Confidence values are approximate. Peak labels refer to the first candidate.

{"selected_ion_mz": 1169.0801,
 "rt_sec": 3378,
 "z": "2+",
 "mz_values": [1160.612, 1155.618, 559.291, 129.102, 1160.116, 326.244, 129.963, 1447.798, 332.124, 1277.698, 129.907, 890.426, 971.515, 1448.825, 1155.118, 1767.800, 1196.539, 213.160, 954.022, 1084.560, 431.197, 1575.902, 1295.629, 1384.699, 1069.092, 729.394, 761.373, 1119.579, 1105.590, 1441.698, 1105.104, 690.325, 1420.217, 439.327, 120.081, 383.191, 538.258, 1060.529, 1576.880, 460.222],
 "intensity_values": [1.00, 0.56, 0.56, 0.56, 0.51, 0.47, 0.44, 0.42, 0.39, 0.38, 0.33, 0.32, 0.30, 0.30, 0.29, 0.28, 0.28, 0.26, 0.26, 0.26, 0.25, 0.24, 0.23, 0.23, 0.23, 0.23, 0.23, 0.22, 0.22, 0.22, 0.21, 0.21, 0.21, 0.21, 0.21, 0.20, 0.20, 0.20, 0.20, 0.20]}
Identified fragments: 213.160 -> b2+; 326.244 -> b3+; 439.327 -> b4+; 538.258 -> y4+; 971.515 -> b10+; 1196.539 -> y10+; 1767.800 -> y17+
First choice: VIILMGSGAEAVEETVEAMMTR, probability 90%
Modifications: none
Chemical formula: C98H169N25O34S3
Calculated monoisotopic mass: 2336.1426 Da
Backbone bonds with an ion: 7 of 21
Protein match: Pyruvate flavodoxin/ferredoxin oxidoreductase domain protein (Amuc_0799, B2UQ98)
Taxon: Akkermansia muciniphila
Residues the ladder does not order: V1-I2, G6-E10, A11-V12, E13-A18, M19-R22

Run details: The specimen is from Akkermansia muciniphila ATCC BAA-835. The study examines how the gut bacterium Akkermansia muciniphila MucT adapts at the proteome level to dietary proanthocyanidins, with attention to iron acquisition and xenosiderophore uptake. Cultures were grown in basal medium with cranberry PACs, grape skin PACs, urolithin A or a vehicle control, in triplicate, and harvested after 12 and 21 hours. Recorded for this sample: strain: MucT (ATCC BAA-835); material: cells; medium: basal medium; treatment: vehicle control; time: 12 h. The proteins had been digested by trypsin. Spectra from Orbitrap Exploris 480, fragmentation method HCD.